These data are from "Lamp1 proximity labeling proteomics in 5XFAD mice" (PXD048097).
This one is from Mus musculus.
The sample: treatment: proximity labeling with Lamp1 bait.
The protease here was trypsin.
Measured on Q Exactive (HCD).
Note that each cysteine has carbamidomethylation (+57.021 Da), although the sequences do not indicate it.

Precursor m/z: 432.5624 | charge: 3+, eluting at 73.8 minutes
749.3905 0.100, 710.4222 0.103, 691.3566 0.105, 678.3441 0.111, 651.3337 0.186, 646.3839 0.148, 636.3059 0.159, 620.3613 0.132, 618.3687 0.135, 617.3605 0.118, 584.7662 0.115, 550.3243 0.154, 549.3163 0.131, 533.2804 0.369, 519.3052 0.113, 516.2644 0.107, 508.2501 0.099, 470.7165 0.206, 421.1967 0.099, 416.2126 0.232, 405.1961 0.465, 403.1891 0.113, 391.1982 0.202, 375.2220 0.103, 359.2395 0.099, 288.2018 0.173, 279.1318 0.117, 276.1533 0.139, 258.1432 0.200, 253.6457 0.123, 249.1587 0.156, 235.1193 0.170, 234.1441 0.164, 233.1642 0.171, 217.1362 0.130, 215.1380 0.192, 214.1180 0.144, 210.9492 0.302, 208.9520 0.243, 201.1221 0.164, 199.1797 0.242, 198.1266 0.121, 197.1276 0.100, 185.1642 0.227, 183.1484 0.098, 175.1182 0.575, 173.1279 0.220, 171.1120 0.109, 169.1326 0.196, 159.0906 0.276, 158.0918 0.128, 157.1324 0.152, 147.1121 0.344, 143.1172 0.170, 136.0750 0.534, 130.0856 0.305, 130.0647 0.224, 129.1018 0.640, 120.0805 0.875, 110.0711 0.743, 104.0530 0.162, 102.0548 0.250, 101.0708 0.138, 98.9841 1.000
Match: HPWIAGDTALSK
Estimated confidence: confident
Modified residues: none
Chemical formula: C59H90N16O17
Precursor mass error: -1.2 ppm
Explained intensity: 23%
Cleavages seen: 6 of 11
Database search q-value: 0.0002
Protein match: Calcium/calmodulin-dependent protein kinase type 1D (Camk1d, Q8BW96)
Residues: 276-287
Assigned peaks: immonium H 110.0711 | y1-18 129.1018 | y1 147.1121 | y1-17 130.0856 | immonium W 159.0906 | b2 235.1193 | y4-17^2 201.1221 | y2 234.1441 | y5 519.3052 | b3-18 403.1891 | b4-18 516.2644 | y7 691.3566 | b3 421.1967